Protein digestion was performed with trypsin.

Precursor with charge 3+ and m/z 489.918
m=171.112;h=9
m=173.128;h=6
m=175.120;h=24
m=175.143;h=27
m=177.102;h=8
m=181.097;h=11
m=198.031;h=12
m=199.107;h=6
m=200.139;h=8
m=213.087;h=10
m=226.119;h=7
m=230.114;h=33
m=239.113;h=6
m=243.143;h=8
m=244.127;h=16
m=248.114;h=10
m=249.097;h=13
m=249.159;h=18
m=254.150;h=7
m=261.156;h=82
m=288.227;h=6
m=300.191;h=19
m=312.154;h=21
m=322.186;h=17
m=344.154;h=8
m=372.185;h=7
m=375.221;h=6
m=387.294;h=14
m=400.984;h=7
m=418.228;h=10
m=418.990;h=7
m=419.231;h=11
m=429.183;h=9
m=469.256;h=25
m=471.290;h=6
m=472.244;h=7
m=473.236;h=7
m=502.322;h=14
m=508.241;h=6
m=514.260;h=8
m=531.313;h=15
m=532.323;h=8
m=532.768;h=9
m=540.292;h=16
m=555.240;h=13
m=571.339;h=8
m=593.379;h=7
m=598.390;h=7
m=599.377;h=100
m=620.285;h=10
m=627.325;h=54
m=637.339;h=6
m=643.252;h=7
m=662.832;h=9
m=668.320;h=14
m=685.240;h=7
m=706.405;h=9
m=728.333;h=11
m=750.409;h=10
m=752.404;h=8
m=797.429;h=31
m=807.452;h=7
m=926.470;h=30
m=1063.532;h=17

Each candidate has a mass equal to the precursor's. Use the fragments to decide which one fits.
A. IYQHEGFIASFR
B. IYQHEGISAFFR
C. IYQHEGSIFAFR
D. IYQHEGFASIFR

B, namely IYQHEGISAFFR. Matched b and y ion counts: 6 for A, 9 for B, 7 for C and 6 for D.

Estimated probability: 99%
Annotation: 175.120 = y1+, 322.186 = y2+, 469.256 = y3+, 540.292 = y4+, 627.325 = y5+, 797.429 = y7+, 926.470 = y8+, 1063.532 = y9+, 728.333 = b6+, 249.159 = a2+, 419.231 = int ISAF